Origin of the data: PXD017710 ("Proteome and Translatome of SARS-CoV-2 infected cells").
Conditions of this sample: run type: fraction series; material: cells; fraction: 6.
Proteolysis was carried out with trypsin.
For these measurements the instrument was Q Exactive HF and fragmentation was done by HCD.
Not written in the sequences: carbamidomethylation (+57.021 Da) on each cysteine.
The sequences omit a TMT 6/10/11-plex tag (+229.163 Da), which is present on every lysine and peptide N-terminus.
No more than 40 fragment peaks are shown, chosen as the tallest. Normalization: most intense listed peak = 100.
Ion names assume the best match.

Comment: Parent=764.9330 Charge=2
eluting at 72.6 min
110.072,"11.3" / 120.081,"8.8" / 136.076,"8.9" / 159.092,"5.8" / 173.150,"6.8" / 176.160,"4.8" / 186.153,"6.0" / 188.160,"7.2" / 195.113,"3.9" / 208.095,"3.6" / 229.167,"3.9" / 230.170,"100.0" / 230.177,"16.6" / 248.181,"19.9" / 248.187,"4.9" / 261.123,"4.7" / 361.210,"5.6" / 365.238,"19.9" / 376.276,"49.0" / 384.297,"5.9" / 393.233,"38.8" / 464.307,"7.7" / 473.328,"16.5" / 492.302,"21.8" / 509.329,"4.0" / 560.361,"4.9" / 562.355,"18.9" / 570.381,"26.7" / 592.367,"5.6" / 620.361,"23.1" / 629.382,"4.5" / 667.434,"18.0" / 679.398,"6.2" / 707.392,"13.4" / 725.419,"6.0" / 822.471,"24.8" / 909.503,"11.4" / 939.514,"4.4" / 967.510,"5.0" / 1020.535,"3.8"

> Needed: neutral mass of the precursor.
The neutral mass is 1527.851 Da, from (m/z − 1.00728) × 2.

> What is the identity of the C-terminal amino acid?
Lysine, i.e. K.

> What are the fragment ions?
376.276 y1, 562.355 y2, 725.419 y3, 822.471 y4, 909.503 y5, 393.233 b1, 492.302 b2, 620.361 b3, 707.392 b4, 967.510 b6, 1020.535 y6-NH3, 365.238 a1, 464.307 a2, 592.367 a3, 679.398 a4, 939.514 a6, 261.123 internal-PY, 136.076 imm(Y), 159.092 imm(W), 230.170 cleaved tag

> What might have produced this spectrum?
{"YVQSPYWK": "confident"}

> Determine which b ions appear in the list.
b1, b2, b3, b4 and b6.

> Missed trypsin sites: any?
None.

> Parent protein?
Protein furry homolog-like (FRYL, O94915), residues 2233 to 2240.